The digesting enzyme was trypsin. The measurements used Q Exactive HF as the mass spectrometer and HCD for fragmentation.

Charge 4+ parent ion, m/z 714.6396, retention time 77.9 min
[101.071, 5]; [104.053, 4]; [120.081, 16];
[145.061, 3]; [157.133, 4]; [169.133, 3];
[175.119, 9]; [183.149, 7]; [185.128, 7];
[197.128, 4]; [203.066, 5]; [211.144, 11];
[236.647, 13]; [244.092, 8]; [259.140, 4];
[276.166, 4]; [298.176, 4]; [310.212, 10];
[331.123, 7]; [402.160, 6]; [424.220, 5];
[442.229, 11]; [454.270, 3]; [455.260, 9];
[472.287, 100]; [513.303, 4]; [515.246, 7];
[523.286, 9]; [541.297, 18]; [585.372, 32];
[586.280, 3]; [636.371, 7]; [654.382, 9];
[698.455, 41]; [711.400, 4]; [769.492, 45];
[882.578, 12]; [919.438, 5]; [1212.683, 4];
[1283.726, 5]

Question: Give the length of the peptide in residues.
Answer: It contains 28 residues.

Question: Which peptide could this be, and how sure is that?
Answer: SGSPLVIGLGMGENFIASDQLALLPVTR
Posterior probability: 99%

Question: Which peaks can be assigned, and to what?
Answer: y1 = 175.12, y2 = 276.17, y4 = 472.29, y4++ = 236.65, y5 = 585.37, y6 = 698.46, y7 = 769.49, y8 = 882.58, y11 = 1212.68, y12 = 1283.73, b2 = 145.06, b5 = 442.23, b6 = 541.30, b7 = 654.38, b8 = 711.40, y2-NH3 = 259.14, y4-NH3 = 455.26, b5-H2O = 424.22, b6-H2O = 523.29, b7-H2O = 636.37, a6 = 513.30, internal IA-CO = 157.13, internal PV-CO = 169.13, internal PL-CO = 183.15, internal IA = 185.13, internal PV = 197.13, internal SD = 203.07, internal PL = 211.14, internal EN = 244.09, internal SPL = 298.18, internal PLV = 310.21, internal SDQ = 331.12, internal ASDQ = 402.16, immonium Q = 101.07, immonium M = 104.05, immonium F = 120.08

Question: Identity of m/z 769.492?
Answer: Ion y7 is the peak at m/z 769.492: the last 7 residues (ALLPVTR), charge 1+.

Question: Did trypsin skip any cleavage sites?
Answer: None.

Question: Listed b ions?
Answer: b2, b5, b6, b7 and b8.